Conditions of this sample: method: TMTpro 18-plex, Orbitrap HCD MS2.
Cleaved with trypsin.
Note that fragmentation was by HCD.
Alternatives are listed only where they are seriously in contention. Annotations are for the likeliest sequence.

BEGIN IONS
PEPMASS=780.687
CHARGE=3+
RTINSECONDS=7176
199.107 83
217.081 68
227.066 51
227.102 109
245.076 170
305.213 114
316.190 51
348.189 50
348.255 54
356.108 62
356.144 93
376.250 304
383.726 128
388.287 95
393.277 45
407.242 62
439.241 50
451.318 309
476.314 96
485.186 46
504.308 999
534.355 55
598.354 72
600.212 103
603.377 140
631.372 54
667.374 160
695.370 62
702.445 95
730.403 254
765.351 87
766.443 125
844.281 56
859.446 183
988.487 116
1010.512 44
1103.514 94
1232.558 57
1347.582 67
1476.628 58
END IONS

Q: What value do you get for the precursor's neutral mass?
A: M = (m/z − 1.00728) × 3 = 2339.039 Da.

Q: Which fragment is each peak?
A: 199.107 is internal-PE-CO, 217.081 is internal-ED-CO, 227.066 is internal-ED-H2O, 227.102 is internal-PE, 245.076 is internal-ED, 305.213 is tag ion, 348.255 is a1, 356.144 is internal-PEE, 376.250 is b1, 383.726 is y4-H3PO4^2+, 451.318 is y1, 476.314 is a2, 485.186 is internal-PEEE, 504.308 is b2, 534.355 is y2-CH4SO, 598.354 is y2, 600.212 is internal-PEEED, 667.374 is y3-H3PO4, 730.403 is b4, 765.351 is y3, 766.443 is y4-H3PO4, 859.446 is b5, 988.487 is b6, 1010.512 is y6-H3PO4, 1103.514 is b7, 1232.558 is b8, 1347.582 is b9, 1476.628 is b10

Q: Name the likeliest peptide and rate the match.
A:
- (tmtpro)-AQPEEEDEDEVS(ph)M(ox)K(tmtpro) [0.99]

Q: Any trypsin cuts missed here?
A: None.